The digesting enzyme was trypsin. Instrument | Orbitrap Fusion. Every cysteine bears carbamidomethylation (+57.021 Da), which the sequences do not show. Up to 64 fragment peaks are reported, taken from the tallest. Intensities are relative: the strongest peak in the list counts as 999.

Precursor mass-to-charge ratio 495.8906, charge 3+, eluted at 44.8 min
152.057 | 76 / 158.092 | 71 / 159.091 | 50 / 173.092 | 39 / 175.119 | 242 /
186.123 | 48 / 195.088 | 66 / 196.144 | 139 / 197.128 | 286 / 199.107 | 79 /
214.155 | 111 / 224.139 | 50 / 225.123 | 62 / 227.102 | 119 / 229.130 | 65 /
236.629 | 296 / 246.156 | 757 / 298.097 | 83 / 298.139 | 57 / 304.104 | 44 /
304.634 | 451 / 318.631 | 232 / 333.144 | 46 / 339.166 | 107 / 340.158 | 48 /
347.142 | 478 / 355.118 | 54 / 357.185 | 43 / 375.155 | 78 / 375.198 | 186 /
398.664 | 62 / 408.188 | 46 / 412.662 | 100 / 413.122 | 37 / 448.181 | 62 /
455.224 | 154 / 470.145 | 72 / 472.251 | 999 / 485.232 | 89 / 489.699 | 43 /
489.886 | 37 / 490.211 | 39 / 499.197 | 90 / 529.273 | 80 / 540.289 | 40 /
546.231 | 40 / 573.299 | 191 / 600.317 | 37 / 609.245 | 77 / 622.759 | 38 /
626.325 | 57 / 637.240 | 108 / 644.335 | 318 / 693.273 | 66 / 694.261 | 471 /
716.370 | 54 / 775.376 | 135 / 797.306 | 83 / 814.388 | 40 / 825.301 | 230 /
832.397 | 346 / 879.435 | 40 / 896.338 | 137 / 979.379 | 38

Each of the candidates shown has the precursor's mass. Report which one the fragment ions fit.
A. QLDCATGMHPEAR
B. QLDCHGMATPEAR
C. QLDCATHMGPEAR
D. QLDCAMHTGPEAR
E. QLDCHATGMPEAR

B, that is, QLDCHGMATPEAR.

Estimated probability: 99%
Peak identities:
ion	m/z
y(1)-17	158.092
internal AT	173.092
y(1)	175.119
internal HG	195.088
internal TP	199.107
a(2)	214.155
b(2)-18	224.139
b(2)-17	225.123
internal PE	227.102
y(2)-17	229.130
y(4)(2+)	236.629
y(2)	246.156
internal CH	298.097
internal PEA	298.139
b(5)-18(2+)	318.631
b(3)-18	339.166
b(6)-18(2+)	347.142
internal CHG	355.118
y(3)-18	357.185
y(3)	375.198
y(8)-17(2+)	408.188
b(7)-18(2+)	412.662
internal DCH	413.122
b(8)-18(2+)	448.181
y(4)-17	455.224
internal DCHG	470.145
y(4)	472.251
y(9)(2+)	485.232
precursor-18(3+)	489.886
precursor-17(3+)	490.211
b(4)-18	499.197
y(5)	573.299
y(11)(2+)	622.759
y(6)-18	626.325
b(5)-17	637.240
y(6)	644.335
b(6)-18	693.273
b(6)-17	694.261
y(7)	775.376
y(8)-18	814.388
b(7)-17	825.301
y(8)	832.397
b(8)-17	896.338